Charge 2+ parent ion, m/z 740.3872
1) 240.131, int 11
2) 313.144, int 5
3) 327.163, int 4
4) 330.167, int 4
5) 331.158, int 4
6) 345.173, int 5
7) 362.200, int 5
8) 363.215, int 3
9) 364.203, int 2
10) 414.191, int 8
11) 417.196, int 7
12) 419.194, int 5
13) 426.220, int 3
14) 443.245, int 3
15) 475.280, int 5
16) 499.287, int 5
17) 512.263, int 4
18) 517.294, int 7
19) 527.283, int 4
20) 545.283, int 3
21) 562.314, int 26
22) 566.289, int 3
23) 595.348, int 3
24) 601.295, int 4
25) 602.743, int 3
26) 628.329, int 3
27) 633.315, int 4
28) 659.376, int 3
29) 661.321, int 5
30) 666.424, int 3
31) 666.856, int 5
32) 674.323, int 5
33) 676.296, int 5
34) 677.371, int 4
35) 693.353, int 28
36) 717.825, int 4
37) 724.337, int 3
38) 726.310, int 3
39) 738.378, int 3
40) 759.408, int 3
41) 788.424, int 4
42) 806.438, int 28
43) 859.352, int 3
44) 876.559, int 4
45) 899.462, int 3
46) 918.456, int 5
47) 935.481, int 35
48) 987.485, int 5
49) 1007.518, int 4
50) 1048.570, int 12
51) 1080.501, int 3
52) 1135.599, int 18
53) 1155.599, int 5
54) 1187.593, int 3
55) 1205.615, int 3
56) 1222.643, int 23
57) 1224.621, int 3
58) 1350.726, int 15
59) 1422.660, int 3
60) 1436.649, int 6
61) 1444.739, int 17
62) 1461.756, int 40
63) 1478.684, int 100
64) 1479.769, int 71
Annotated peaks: b2-H2O (240.131), b3-H2O (327.163), b3 (345.173), y3 (362.200), b4-H2O (414.191), SSLE internal (417.196), MSLS internal (419.194), SLEL internal (443.245), y4 (475.280), a5 (517.294), b5-H2O (527.283), b5 (545.283), y5 (562.314), y12-H2O(2+) (666.856), b6 (674.323), y6 (693.353), y7-H2O (788.424), y7 (806.438), b8 (918.456), y8 (935.481), b9-H2O (987.485), y9 (1048.570), y10 (1135.599), b11-H2O (1187.593), b11 (1205.615), y11 (1222.643), y12 (1350.726), precursor (1479.769)
What it could be: {"EKSSLELMSLSQK": 0.99}
PTMs: none
Calculated monoisotopic mass: 1478.7650 Da
Explained intensity: 56%
Backbone bonds with an ion: 11 of 12
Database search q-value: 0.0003
Taxon: Mus musculus
Measured neutral mass: 1478.760 Da
Residues the ladder does not order: Q12-K13

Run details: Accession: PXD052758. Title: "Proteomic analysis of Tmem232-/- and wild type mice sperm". The sample is from Mus musculus. Recorded for this sample: material: sperm from caudal epididymis; time: 8 weeks old; multiplexed genotypes: Tmem232 knockout and wild type. Digestion: trypsin. Instrument | timsTOF Pro. The software merged each recognised isotope cluster into one peak at charge 1.